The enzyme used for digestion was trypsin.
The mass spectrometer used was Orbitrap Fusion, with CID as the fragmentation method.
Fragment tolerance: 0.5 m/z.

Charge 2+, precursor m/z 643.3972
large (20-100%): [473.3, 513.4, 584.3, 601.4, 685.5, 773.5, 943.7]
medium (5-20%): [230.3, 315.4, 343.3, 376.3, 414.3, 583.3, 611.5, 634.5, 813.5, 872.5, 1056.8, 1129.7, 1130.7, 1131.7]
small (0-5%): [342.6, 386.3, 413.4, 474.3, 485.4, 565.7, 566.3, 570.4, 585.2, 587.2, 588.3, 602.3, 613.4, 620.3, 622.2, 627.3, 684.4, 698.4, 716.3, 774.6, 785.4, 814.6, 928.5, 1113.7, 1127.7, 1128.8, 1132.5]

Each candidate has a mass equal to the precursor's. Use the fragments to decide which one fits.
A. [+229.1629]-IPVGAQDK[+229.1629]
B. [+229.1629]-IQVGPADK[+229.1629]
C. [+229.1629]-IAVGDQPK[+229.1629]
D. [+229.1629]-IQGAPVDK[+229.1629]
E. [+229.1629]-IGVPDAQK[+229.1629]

[+229.1629]-IAVGDQPK[+229.1629], choice C.

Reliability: 99%
What each peak is: 315.4 is a1+; 343.3 is b1+; 376.3 is y1+; 386.3 is a2+; 414.3 is b2+; 473.3 is y2+; 474.3 is y2+ isotope; 485.4 is a3+; 513.4 is b3+; 570.4 is b4+; 583.3 is y3-H2O+; 584.3 is y3-NH3+; 585.2 is y3-NH3+ isotope; 601.4 is y3+; 602.3 is y3+ isotope; 634.5 is precursor-H2O++; 685.5 is b5+; 698.4 is y4-H2O+; 716.3 is y4+; 773.5 is y5+; 774.6 is y5+ isotope; 785.4 is a6+; 813.5 is b6+; 814.6 is b6+ isotope; 872.5 is y6+; 943.7 is y7+